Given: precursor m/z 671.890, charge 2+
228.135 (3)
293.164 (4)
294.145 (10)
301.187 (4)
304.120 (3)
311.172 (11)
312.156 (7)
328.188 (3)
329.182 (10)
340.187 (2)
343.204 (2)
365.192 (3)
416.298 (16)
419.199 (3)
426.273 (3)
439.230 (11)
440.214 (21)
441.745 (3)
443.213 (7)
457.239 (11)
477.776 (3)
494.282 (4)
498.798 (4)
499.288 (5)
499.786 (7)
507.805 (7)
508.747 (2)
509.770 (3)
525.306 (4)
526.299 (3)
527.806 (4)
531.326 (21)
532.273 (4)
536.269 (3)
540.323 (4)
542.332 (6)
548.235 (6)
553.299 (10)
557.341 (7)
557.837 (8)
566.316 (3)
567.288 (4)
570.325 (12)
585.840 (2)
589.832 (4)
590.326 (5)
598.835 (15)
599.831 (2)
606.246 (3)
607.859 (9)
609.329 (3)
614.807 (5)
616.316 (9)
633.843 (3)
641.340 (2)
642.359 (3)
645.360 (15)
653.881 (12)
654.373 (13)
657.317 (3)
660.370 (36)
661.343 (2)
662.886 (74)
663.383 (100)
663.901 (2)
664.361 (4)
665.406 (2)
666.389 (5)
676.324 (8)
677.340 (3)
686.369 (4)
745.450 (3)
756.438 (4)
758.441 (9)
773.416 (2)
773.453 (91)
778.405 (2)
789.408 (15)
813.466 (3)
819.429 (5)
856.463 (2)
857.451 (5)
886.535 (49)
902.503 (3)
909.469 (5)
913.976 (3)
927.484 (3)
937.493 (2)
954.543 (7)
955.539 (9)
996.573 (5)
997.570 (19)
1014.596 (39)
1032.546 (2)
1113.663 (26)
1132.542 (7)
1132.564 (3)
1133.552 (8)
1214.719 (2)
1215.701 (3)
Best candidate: QTVQILEDLRK
Confidence: 0.99
Lower-ranked matches: none
Molecular formula: C58H103N17O19 | Calculated mass: 1341.7616 Da | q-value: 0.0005 | Stretches of unproven order: L9-R10
Annotation: {"VQ internal": 228.14, "a3": 301.19, "b3-18": 311.17, "b3-17": 312.16, "b3": 329.18, "y3": 416.30, "b4-18": 439.23, "b4-17": 440.21, "b4": 457.24, "y8-18(2+)": 498.80, "y8-17(2+)": 499.29, "y8(2+)": 507.81, "y4": 531.33, "a5": 542.33, "b5-17": 553.30, "y9(2+)": 557.34, "b5": 570.33, "b10-18(2+)": 589.83, "b10-17(2+)": 590.33, "b10(2+)": 598.84, "y10(2+)": 607.86, "y5-18": 642.36, "y5": 660.37, "p-18(2+)": 662.89, "p-18(2+)+i": 663.38, "b6-17": 666.39, "y6": 773.45, "y7": 886.54, "b8-18": 909.47, "b8": 927.48, "y8-17": 997.57, "y8": 1014.60, "y9": 1113.66, "y10": 1214.72}

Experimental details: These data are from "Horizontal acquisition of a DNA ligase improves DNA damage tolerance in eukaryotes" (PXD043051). Derived from Adineta vaga. For digestion, trypsin was used. The instrument used was timsTOF Pro.